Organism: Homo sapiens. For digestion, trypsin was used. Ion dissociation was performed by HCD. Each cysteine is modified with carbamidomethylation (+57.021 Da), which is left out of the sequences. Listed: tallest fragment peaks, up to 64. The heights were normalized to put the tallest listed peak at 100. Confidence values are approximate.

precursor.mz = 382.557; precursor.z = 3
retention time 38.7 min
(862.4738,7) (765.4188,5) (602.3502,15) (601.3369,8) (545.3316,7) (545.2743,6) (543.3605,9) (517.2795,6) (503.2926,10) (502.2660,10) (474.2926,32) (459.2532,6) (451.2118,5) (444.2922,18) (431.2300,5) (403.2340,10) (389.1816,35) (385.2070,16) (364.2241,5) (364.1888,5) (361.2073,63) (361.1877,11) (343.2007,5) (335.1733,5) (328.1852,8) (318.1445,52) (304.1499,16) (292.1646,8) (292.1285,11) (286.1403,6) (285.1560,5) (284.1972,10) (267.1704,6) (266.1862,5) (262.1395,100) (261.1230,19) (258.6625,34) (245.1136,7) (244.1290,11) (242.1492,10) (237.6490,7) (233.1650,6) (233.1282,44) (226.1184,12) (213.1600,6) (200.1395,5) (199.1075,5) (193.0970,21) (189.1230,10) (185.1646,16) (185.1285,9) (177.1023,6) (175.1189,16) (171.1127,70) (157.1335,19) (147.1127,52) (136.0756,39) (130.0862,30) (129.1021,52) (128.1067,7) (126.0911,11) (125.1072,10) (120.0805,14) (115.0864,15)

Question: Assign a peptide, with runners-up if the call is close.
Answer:
* (ac)-LKPYGALVDK [99%]

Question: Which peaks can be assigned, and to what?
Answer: a1 (128.1067), y1-H2O (129.1021), y1-NH3 (130.0862), imm. Y (136.0756), y1 (147.1127), y4++ (237.6490), int GAL (242.1492), y2-H2O (244.1290), y2-NH3 (245.1136), y2 (262.1395), b2-H2O (266.1862), b2-NH3 (267.1704), b2 (284.1972), int YGA (292.1285), b5-H2O++ (292.1646), int PYG (318.1445), int LVD (328.1852), y3-H2O (343.2007), y3 (361.2073), b3-NH3 (364.2241), int PYGA (389.1816), y4 (474.2926), int PYGAL (502.2660), y5 (545.3316), b5 (601.3369), y6 (602.3502), y7 (765.4188), y8 (862.4738)